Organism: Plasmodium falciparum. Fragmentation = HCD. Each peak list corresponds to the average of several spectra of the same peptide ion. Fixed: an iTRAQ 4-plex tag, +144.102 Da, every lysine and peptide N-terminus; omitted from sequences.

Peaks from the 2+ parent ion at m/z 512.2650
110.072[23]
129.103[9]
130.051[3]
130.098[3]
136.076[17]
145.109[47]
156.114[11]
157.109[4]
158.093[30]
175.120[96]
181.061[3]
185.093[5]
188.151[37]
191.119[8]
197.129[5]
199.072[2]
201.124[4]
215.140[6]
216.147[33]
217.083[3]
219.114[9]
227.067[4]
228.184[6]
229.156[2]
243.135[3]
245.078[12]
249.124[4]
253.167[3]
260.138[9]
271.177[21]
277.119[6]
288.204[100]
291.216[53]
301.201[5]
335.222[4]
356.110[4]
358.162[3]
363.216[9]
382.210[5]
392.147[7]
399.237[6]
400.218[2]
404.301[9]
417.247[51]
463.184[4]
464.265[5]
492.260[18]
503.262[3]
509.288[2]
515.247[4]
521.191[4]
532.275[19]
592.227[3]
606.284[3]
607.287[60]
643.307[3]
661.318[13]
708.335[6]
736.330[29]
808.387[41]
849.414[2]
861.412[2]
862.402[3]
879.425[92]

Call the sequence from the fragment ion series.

The precursor, m/z 512.2650 with charge state 2+, has neutral mass 1022.515 Da.

The y-ion series, read from the C-terminus, with a start of 19.018 (water plus a proton):
y1 175.120: +156.102 = R
y2 288.204: +113.084 = L/I
y3 417.247: +129.043 = E
y4 532.275: +115.028 = D
y5 661.318: +129.043 = E
y6 808.387: +147.069 = F
Step from the last y ion to MH+: 215.14 = A with the terminal +144.10

We read the b series from the N-terminus, starting from a proton (1.007):
b1 216.147: +215.140 = A with the terminal +144.10
b2 363.216: +147.069 = F
b3 492.260: +129.044 = E
b4 607.287: +115.027 = D
b5 736.330: +129.043 = E
b6 849.414: +113.084 = L/I
MH+ - H2O - last b ion: 156.10 = R

The spectrum matches AFEDELR, whose calculated mass is 1022.515 Da. Telling L from I takes more than these masses.

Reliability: confident, 99%
Interpreted peaks: 145.109 cleaved tag, 157.109 y1-H2O, 158.093 y1-NH3, 175.120 y1, 188.151 a1, 215.140 internal EL-CO, 216.147 b1, 217.083 internal ED-CO, 227.067 internal ED-H2O, 243.135 internal EL, 245.078 internal ED, 249.124 internal FE-CO, 271.177 y2-NH3, 277.119 internal FE, 288.204 y2, 335.222 a2, 358.162 internal DEL, 363.216 b2, 392.147 internal FED, 399.237 y3-H2O, 400.218 y3-NH3, 417.247 y3, 464.265 a3, 492.260 b3, 503.262 prec-H2O++, 515.247 y4-NH3, 521.191 internal FEDE, 532.275 y4, 607.287 b4, 643.307 y5-H2O, 661.318 y5, 708.335 a5, 736.330 b5, 808.387 y6, 849.414 b6